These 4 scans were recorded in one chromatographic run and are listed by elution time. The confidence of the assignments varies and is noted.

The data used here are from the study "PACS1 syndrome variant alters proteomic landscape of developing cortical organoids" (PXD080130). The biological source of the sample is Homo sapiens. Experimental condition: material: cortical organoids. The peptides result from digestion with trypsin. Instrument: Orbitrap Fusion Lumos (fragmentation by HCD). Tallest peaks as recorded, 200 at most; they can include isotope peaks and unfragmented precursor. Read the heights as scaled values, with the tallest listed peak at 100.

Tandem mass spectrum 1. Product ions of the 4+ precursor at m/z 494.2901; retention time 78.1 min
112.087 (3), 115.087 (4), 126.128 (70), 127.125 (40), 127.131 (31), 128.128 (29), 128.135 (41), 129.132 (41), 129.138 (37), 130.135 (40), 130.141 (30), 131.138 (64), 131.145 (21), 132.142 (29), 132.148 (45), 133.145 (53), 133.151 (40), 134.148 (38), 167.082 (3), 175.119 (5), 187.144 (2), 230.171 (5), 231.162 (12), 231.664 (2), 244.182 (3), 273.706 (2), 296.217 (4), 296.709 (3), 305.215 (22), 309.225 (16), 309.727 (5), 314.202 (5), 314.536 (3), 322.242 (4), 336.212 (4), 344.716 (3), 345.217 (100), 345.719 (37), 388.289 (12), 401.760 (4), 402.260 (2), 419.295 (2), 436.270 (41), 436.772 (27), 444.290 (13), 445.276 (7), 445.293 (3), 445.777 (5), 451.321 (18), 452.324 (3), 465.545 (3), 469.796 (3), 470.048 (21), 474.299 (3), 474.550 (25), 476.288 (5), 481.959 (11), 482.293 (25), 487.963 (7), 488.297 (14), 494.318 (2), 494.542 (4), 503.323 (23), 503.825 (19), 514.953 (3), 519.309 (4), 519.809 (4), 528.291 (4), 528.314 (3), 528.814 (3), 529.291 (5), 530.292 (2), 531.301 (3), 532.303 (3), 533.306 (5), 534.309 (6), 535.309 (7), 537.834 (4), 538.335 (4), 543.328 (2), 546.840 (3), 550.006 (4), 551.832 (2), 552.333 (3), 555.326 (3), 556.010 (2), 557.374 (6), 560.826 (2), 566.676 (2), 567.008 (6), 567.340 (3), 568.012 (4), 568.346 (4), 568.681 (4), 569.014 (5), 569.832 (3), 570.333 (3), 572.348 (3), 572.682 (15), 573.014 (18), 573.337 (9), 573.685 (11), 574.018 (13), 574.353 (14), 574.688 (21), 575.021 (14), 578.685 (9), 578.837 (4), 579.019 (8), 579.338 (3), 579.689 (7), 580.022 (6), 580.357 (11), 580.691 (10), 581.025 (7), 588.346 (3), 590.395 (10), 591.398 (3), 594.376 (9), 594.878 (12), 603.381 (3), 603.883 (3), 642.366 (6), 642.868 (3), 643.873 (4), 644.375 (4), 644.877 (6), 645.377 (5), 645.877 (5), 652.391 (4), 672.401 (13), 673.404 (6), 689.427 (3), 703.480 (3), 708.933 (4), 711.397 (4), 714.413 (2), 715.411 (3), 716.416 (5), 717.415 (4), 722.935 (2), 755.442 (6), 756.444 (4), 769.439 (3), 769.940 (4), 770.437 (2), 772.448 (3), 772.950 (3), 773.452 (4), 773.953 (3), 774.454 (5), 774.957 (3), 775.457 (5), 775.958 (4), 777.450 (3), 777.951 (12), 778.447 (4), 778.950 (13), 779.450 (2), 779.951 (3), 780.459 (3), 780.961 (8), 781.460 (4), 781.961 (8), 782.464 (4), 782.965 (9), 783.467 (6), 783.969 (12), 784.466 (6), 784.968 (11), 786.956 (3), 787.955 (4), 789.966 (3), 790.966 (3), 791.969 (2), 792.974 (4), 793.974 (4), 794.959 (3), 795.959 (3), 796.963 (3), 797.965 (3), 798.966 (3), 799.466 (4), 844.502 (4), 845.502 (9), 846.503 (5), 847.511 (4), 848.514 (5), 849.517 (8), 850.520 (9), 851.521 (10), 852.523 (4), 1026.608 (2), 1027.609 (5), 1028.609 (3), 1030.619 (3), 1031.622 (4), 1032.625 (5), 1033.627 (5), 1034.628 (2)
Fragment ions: 112.087: imm R-NH3, 126.128: reporter, 127.125: reporter, 127.131: reporter, 128.128: reporter, 128.135: reporter, 129.132: reporter, 129.138: reporter, 130.135: reporter, 130.141: reporter, 131.138: reporter, 131.145: reporter, 132.142: reporter, 132.148: reporter, 133.145: reporter, 133.151: reporter, 134.148: reporter, 231.162: b1 2+, 231.664: b1 2+ isotope, 305.215: intact tag, 336.212: b3-H2O 2+, 345.217: b3 2+, 345.719: b3 2+ isotope, 401.760: b4 2+, 402.260: b4 2+ isotope, 436.270: b5-H3PO4 2+, 436.772: b5-H3PO4 2+ isotope, 451.321: y1, 452.324: y1 isotope, 469.796: parent-H3PO4 4+, 503.323: y6 2+, 503.825: y6 2+ isotope, 528.314: b7-H3PO4 2+, 528.814: b7-H3PO4 2+ isotope, 537.834: y7-H3PO4 2+, 538.335: y7-H3PO4 2+ isotope, 555.326: internal PSTLR, 557.374: b2-NH3, 578.837: b8-H3PO4 2+, 579.338: b8-H3PO4 2+ isotope, 590.395: y2-NH3, 591.398: y2-NH3 isotope, 594.376: y8-H3PO4 2+, 594.878: y8-H3PO4 2+ isotope, 672.401: b3-NH3, 673.404: b3-NH3 isotope, 689.427: b3, 703.480: y3-NH3
Peptide: [TMTpro]-RIDIS[Phospho]PSTLRK[TMTpro]
Reliability: very high
Close rivals: -
Bonds covered: 5 of 10
Organism: Homo sapiens

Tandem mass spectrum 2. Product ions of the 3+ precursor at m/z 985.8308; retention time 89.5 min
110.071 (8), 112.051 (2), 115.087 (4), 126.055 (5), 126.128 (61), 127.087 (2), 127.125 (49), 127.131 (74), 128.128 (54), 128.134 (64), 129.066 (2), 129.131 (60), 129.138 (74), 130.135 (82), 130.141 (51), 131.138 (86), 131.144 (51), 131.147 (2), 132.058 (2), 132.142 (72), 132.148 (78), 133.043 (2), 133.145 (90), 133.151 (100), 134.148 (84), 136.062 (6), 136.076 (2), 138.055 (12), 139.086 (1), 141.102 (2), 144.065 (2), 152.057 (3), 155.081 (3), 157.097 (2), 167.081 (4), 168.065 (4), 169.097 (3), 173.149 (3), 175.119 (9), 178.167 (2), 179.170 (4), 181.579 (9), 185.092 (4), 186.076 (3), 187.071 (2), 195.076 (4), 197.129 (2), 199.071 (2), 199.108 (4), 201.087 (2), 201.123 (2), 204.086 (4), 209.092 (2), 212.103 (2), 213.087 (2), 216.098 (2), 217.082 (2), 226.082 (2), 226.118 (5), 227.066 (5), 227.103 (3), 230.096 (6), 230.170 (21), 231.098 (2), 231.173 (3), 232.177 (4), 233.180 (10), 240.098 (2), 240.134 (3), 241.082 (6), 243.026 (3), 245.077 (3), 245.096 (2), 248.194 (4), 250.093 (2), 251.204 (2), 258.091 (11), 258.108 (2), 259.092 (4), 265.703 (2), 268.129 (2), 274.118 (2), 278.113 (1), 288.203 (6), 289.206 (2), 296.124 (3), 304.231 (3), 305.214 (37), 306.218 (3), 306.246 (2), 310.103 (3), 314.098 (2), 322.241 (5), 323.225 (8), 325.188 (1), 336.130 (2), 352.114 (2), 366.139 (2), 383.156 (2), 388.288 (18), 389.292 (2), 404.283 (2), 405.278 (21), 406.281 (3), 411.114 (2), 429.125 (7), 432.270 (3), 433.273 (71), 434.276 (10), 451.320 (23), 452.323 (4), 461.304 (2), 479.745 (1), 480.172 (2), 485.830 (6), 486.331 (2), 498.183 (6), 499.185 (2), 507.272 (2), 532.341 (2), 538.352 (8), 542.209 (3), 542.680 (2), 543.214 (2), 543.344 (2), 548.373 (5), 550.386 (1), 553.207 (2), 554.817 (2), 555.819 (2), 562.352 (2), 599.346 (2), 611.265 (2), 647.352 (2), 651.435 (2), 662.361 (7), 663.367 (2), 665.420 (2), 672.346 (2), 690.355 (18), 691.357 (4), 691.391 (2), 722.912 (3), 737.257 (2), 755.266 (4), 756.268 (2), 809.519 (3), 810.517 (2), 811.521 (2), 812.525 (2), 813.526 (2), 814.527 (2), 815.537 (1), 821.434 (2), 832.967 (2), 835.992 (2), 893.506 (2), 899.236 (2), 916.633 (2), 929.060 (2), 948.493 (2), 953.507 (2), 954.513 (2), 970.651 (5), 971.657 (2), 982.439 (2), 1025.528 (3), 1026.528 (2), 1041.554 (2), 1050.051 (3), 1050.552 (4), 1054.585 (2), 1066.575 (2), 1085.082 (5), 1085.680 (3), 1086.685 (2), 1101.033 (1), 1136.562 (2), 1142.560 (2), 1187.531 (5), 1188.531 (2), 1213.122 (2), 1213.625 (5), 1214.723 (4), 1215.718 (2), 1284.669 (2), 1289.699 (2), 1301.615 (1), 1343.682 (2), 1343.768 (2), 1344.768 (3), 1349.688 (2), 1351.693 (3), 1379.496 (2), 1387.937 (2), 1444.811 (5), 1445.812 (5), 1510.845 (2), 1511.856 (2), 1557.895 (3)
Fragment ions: 126.128: reporter, 127.125: reporter, 127.131: reporter, 128.128: reporter, 128.134: reporter, 129.131: reporter, 129.138: reporter, 130.135: reporter, 130.141: reporter, 131.138: reporter, 131.144: reporter, 131.147: reporter, 132.142: reporter, 132.148: reporter, 133.043: imm C(cam), 133.145: reporter, 133.151: reporter, 134.148: reporter, 305.214: intact tag, 306.218: intact tag isotope, 405.278: a1, 406.281: a1 isotope, 433.273: b1, 434.276: b1 isotope, 451.320: y1, 452.323: y1 isotope, 485.830: y3 2+, 486.331: y3 2+ isotope, 538.352: y2, 543.344: y4 2+, 599.346: y5-NH3 2+, 662.361: a3, 663.367: a3 isotope, 672.346: b3-H2O, 690.355: b3, 691.357: b3 isotope, 722.912: y7 2+, 835.992: y9 2+, 893.506: y10 2+, 970.651: y3, 971.657: y3 isotope, 1085.680: y4, 1086.685: y4 isotope, 1187.531: b8-H3PO4, 1188.531: b8-H3PO4 isotope, 1213.122: y16-H3PO4 2+, 1213.625: y16-H3PO4 2+ isotope, 1214.723: y5, 1215.718: y5 isotope, 1343.768: y6, 1344.768: y6 isotope, 1444.811: y7, 1445.812: y7 isotope, 1557.895: y8
Peptide: [TMTpro]-QPC[Carbamidomethyl]PS[Phospho]ESDIITEEDK[TMTpro]SK[TMTpro]
Reliability: low
Close rivals: [TMTpro]-QPC[Carbamidomethyl]PSES[Phospho]DIITEEDK[TMTpro]SK[TMTpro], low
The fragments leave the site open.
Organism: Homo sapiens

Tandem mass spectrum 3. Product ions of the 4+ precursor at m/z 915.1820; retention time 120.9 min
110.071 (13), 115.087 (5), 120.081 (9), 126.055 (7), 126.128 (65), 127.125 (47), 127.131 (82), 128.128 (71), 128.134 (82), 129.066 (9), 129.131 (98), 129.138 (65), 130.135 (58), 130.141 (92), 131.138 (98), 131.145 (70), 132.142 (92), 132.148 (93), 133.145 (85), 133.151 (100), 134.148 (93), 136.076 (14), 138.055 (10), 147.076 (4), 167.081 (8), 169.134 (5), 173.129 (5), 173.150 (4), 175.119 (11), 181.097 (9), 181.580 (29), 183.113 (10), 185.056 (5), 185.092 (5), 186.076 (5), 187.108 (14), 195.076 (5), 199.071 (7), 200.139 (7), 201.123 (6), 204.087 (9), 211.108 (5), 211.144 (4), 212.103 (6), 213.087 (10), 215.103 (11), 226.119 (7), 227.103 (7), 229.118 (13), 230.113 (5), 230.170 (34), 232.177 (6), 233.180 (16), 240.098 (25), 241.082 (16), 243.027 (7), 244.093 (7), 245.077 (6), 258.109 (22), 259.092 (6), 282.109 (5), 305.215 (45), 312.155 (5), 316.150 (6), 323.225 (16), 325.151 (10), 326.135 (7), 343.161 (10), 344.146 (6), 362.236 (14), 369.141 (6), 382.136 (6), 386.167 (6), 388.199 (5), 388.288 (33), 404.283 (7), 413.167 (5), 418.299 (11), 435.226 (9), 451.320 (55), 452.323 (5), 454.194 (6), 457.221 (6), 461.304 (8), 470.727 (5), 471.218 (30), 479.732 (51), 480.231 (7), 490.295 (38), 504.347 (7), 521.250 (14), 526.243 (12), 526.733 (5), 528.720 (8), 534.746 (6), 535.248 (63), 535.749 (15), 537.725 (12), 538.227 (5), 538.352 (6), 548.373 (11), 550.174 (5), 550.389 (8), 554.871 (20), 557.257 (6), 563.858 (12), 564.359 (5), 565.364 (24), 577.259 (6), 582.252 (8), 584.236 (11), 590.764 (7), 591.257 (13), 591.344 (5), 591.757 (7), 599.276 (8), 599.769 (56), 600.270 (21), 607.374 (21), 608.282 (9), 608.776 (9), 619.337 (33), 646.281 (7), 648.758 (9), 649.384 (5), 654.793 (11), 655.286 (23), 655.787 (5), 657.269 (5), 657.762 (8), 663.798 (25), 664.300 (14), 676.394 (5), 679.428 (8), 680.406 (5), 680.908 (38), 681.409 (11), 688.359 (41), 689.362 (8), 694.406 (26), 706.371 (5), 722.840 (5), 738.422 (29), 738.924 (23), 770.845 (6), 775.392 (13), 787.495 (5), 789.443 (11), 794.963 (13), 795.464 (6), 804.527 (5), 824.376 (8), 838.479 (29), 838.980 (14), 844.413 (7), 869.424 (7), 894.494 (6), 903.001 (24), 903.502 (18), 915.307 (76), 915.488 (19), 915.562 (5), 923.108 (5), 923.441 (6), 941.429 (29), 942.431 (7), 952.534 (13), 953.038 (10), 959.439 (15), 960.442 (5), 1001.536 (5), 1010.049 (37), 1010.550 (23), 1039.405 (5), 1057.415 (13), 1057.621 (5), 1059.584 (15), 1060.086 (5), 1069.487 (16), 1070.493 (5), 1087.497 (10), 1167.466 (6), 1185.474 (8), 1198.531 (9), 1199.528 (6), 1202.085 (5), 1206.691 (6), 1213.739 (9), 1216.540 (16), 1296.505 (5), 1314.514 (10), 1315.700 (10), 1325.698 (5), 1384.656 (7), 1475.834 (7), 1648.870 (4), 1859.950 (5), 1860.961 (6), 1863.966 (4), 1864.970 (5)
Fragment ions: 120.081: imm F, 126.128: reporter, 127.125: reporter, 127.131: reporter, 128.128: reporter, 128.134: reporter, 129.131: reporter, 129.138: reporter, 130.135: reporter, 130.141: reporter, 131.138: reporter, 131.145: reporter, 132.142: reporter, 132.148: reporter, 133.145: reporter, 133.151: reporter, 134.148: reporter, 305.215: intact tag, 316.150: internal VES, 326.135: internal DVE-H2O, 343.161: internal QVD, 344.146: internal DVE, 362.236: b1, 386.167: internal QEQ, 451.320: y1, 452.323: y1 isotope, 490.295: b2, 563.858: y4 2+, 564.359: y4 2+ isotope, 565.364: y2, 591.344: a3, 607.374: y5 2+, 619.337: b3, 649.384: internal SK[TMTpro]E, 676.394: y3-H2O, 680.908: y6 2+, 681.409: y6 2+ isotope, 688.359: b4-H3PO4, 689.362: b4-H3PO4 isotope, 694.406: y3, 738.422: y7 2+, 738.924: y7 2+ isotope, 775.392: b5-H3PO4, 794.963: y8 2+, 795.464: y8 2+ isotope, 838.479: y9 2+, 838.980: y9 2+ isotope, 894.494: y10-NH3 2+, 903.001: y10 2+, 903.502: y10 2+ isotope, 952.534: y11 2+, 953.038: y11 2+ isotope, 1001.536: y12-NH3 2+, 1010.049: y12 2+, 1010.550: y12 2+ isotope, 1057.415: b7-H3PO4, 1059.584: y13 2+, 1060.086: y13 2+ isotope, 1185.474: b8-H3PO4, 1213.739: y5, 1314.514: b9-H3PO4, 1384.656: y18-NH3 2+, 1475.834: y7
Peptide: [TMTpro]-GQES[Phospho]SS[Phospho]DQEQVDVESIDFSK[TMTpro]ENK[TMTpro]
Reliability: moderate
Close rivals: [TMTpro]-GQESS[Phospho]S[Phospho]DQEQVDVESIDFSK[TMTpro]ENK[TMTpro], very low; [TMTpro]-GQES[Phospho]S[Phospho]SDQEQVDVESIDFSK[TMTpro]ENK[TMTpro], very low
The fragments leave the site open.
Organism: Homo sapiens

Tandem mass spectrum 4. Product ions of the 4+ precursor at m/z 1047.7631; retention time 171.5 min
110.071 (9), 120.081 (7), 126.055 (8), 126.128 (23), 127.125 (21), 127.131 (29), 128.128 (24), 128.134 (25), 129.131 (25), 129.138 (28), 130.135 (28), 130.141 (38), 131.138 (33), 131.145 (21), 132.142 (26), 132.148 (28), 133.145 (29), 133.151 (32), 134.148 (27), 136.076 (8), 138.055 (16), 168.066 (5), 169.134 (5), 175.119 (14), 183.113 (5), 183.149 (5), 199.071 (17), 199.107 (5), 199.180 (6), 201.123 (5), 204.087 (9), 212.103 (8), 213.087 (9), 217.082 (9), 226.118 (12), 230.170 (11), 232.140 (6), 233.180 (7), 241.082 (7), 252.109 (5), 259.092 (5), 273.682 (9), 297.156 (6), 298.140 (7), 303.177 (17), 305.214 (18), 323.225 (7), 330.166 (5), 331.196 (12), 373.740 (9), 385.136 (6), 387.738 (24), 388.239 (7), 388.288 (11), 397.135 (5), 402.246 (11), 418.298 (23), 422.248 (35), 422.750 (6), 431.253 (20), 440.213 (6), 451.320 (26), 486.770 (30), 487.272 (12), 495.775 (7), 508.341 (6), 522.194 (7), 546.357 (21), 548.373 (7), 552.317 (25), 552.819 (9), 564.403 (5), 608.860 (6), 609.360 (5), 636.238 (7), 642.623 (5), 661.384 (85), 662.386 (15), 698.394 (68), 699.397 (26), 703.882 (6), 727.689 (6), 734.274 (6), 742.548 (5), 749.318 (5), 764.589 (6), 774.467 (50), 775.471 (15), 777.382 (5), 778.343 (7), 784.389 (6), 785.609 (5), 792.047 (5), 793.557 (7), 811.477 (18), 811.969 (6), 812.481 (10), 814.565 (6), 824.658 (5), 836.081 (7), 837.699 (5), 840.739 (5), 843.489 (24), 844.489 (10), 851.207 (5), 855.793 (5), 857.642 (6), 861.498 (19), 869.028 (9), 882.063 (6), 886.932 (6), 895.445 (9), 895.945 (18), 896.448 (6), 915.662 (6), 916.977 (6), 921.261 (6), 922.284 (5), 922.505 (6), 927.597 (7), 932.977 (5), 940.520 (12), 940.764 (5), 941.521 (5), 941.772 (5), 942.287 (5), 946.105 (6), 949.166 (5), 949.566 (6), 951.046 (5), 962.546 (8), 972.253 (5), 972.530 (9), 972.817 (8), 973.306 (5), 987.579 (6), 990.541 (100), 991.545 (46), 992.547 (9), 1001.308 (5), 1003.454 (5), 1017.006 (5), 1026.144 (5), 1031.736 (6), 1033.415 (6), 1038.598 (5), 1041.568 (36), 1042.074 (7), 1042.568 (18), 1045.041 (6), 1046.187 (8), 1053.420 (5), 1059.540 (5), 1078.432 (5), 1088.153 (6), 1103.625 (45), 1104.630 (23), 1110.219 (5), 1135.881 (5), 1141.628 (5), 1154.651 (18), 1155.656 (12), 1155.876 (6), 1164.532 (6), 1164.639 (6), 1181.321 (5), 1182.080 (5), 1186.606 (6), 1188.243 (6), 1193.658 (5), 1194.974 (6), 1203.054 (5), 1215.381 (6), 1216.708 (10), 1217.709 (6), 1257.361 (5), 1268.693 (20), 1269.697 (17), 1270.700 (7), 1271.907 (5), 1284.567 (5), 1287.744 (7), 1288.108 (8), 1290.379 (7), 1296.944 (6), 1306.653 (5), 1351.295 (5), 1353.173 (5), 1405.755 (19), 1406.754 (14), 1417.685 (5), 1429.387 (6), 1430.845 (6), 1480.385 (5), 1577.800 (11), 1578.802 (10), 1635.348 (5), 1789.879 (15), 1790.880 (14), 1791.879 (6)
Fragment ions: 110.071: imm H, 126.128: reporter, 127.125: reporter, 127.131: reporter, 128.128: reporter, 128.134: reporter, 129.131: reporter, 129.138: reporter, 130.135: reporter, 130.141: reporter, 131.138: reporter, 131.145: reporter, 132.142: reporter, 132.148: reporter, 133.145: reporter, 133.151: reporter, 134.148: reporter, 175.119: y1, 183.113: internal IS-H2O, 199.071: internal SE-H2O, 201.123: internal IS, 213.087: internal PD, 217.082: internal SE, 226.118: internal PQ, 232.140: y2, 252.109: internal HN, 297.156: internal PQA, 298.140: internal AEP, 303.177: y3, 305.214: intact tag, 330.166: internal ISE, 385.136: internal PDGD, 402.246: y4, 418.298: b1, 522.194: internal PDGDH, 546.357: b2, 636.238: internal PDGDHN, 661.384: b3, 662.386: b3 isotope, 698.394: y7, 699.397: y7 isotope, 774.467: b4, 775.471: b4 isotope, 811.477: y8, 812.481: y8 isotope, 843.489: b5-H2O, 844.489: b5-H2O isotope, 861.498: b5, 886.932: y17-NH3 2+, 895.445: y17 2+, 895.945: y17 2+ isotope, 896.448: y17 2+ 2nd isotope, 922.505: y9-H2O, 940.520: y9, 941.521: y9 isotope, 962.546: a6, 972.530: b6-H2O, 990.541: b6, 991.545: b6 isotope, 992.547: b6 2nd isotope, 1041.568: y10, 1042.568: y10 isotope, 1103.625: b7, 1104.630: b7 isotope, 1154.651: y11, 1155.656: y11 isotope, 1216.708: b8, 1217.709: b8 isotope, 1268.693: y12, 1269.697: y12 isotope, 1270.700: y12 2nd isotope, 1287.744: b9, 1405.755: y13, 1406.754: y13 isotope, 1577.800: y15, 1578.802: y15 isotope, 1789.879: y17, 1790.880: y17 isotope, 1791.879: y17 2nd isotope
Peptide: [TMTpro]-LQDISELLATGAGLS[Phospho]ESEAEPDGDHNITELPQAVAGR
Reliability: low
Close rivals: [TMTpro]-LQDISELLATGAGLSES[Phospho]EAEPDGDHNITELPQAVAGR, very low; [TMTpro]-LQDISELLAT[Phospho]GAGLSESEAEPDGDHNITELPQAVAGR, very low
The fragments leave the site open.
Organism: Homo sapiens